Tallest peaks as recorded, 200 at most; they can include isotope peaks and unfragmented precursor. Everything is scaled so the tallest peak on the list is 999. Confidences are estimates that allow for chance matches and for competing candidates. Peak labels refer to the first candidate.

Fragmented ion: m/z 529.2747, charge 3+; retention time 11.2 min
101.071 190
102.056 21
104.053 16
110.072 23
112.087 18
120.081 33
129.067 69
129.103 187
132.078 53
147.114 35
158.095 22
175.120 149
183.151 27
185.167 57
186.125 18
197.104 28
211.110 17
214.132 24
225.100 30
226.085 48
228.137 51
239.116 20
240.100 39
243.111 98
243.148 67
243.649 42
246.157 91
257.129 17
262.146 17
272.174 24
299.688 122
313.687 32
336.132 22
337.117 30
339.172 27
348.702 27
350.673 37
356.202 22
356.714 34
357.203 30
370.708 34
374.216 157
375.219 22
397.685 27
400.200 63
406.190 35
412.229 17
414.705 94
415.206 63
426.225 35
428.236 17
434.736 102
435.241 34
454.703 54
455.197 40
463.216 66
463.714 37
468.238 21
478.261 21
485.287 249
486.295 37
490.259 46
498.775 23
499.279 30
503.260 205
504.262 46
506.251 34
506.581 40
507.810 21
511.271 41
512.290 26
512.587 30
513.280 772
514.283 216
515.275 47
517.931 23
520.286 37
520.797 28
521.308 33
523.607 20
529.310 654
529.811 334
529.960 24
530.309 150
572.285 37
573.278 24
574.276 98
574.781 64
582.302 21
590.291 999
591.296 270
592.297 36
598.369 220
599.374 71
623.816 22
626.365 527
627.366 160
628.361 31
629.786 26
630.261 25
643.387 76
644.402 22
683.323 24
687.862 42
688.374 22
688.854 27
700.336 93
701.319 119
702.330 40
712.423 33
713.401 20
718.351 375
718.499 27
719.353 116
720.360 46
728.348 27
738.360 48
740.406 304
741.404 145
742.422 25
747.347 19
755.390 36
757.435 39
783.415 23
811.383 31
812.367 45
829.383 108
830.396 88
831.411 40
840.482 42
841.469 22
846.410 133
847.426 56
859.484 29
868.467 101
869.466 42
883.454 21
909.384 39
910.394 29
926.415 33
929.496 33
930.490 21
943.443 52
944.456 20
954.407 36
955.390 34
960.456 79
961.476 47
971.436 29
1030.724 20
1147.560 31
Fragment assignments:
175.12,y1 +R
246.16,y2 +A
374.22,y3 +Q
503.26,y4 +E
590.29,y5 +S
718.35,y6 +Q
846.41,y7 +Q
960.46,y8 +N
214.13,b2 +GR
400.20,b4 +EG
513.28,b5 +I
626.37,b6 +I
313.69,b6(2+)
740.41,b7 +N
370.71,b7(2+)
868.47,b8 +Q
434.74,b8(2+)
158.10,y1-17
572.29,y5-18
700.34,y6-18
701.32,y6-17
350.67,y6-18(2+)
829.38,y7-17
414.71,y7-18(2+)
197.10,b2-17
426.23,b8-17(2+)
490.26,b9-17(2+)
485.29,a5
598.37,a6
228.14,internal-IN
243.11,internal-NQ
101.07,Q immonium
102.06,E immonium
112.09,R-17 immonium
375.22,y3 isotope
415.21,y7-18(2+) isotope
435.24,b8(2+) isotope
504.26,y4 isotope
514.28,b5 isotope
591.30,y5 isotope
592.30,y5 2nd isotope
599.37,a6 isotope
627.37,b6 isotope
719.35,y6 isotope
720.36,y6 2nd isotope
741.40,b7 isotope
869.47,b8 isotope
Potential peptides:
1. GREGIINQQSEQAR | 0.99
Mods: none
Formula: C63H108N24O24
Calculated monoisotopic mass: 1584.7968 Da
From protein: Nuclease SbcCD subunit C (SAMN02745219_01960, A0A1M6HAC5)
Protein positions: 62-75

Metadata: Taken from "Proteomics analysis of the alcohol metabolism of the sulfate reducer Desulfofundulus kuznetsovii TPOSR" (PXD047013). Organism: Desulfofundulus sp. TPOSR. Sample details: strain: TPOSR (DSM 110707); genome: GCF_011393055.1; material: cells; treatment: lactate (20 mM) as electron donor; time: mid-exponential phase. For digestion, trypsin was used. Tandem mass spectra were obtained on Orbitrap Exploris 480 by means of HCD fragmentation.